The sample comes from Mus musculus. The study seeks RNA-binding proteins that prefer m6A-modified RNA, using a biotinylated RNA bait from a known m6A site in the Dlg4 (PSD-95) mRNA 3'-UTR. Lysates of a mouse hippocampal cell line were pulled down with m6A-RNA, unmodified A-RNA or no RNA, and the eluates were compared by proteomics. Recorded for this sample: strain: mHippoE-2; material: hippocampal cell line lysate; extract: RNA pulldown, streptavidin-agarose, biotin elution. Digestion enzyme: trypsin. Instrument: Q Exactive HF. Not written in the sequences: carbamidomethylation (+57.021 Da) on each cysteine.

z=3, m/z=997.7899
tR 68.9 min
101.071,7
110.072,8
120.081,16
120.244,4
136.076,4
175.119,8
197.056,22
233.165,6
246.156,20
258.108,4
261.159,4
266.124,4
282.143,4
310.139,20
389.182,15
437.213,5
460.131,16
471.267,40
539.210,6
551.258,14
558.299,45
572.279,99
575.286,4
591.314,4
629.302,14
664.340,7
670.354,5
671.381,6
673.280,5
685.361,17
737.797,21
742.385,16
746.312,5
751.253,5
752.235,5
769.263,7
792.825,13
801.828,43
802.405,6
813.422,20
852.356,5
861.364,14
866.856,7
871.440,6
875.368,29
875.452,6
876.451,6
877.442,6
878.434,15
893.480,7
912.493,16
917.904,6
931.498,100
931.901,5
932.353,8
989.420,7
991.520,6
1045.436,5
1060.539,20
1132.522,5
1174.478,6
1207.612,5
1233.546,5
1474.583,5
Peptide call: HQSYILAVNDQETGSDTTCWLPNDAR
Conf.: very likely
Theoretical neutral mass: 2990.3465 Da
Error: +0.5 ppm
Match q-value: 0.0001
Source protein: Rho GTPase-activating protein 21 (Arhgap21, Q6DFV3)
Residues: 747-772
Taxon: Mus musculus
Neutral mass: 2990.348 Da
Residues whose order the peaks leave open: H1-Q2, S3-I5, N9-T17, T18-C19, P22-D24
Fragment assignments: 101.071 [immonium Q], 110.072 [immonium H], 136.076 [immonium Y], 175.119 [y1], 246.156 [y2], 266.124 [b2], 572.279 [y5], 629.302 [b5], 685.361 [y6], 742.385 [b6], 813.422 [b7], 871.440 [y7], 912.493 [b8], 1132.522 [y9]